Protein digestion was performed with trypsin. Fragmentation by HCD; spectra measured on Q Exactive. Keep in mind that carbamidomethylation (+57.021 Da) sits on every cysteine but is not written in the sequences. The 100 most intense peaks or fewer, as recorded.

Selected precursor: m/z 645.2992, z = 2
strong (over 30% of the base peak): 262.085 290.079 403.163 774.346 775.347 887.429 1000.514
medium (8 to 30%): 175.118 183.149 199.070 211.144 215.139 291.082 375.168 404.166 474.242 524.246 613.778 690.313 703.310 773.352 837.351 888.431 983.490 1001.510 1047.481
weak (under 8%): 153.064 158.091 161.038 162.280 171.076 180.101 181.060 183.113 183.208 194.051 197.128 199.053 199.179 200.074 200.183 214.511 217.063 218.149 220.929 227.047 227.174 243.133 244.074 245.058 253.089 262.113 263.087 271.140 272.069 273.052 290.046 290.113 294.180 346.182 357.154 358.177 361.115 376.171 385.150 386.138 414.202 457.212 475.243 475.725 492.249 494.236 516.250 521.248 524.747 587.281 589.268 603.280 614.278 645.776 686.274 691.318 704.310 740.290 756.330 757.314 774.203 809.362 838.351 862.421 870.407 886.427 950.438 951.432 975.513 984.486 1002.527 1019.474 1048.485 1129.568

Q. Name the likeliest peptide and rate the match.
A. CEIIANDQGNR (99%)

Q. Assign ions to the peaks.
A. 175.118 y1 | 346.182 y3 | 474.242 y4 | 589.268 y5 | 703.310 y6 | 774.346 y7 | 887.429 y8 | 1000.514 y9 | 290.079 b2 | 403.163 b3 | 516.250 b4 | 587.281 b5 | 158.091 y1-NH3 | 457.212 y4-NH3 | 756.330 y7-H2O | 757.314 y7-NH3 | 870.407 y8-NH3 | 983.490 y9-NH3 | 492.249 y9-NH3 2+ | 272.069 b2-H2O | 385.150 b3-H2O | 262.085 a2 | 375.168 a3 | 199.179 int II-CO | 215.139 int EI-CO | 227.174 int II | 243.133 int EI | 200.183 int II-CO M+1 | 263.087 a2 M+1 | 291.082 b2 M+1 | 376.171 a3 M+1 | 404.166 b3 M+1 | 475.243 y4 M+1 | 704.310 y6 M+1 | 775.347 y7 M+1 | 888.431 y8 M+1 | 984.486 y9-NH3 M+1 | 1001.510 y9 M+1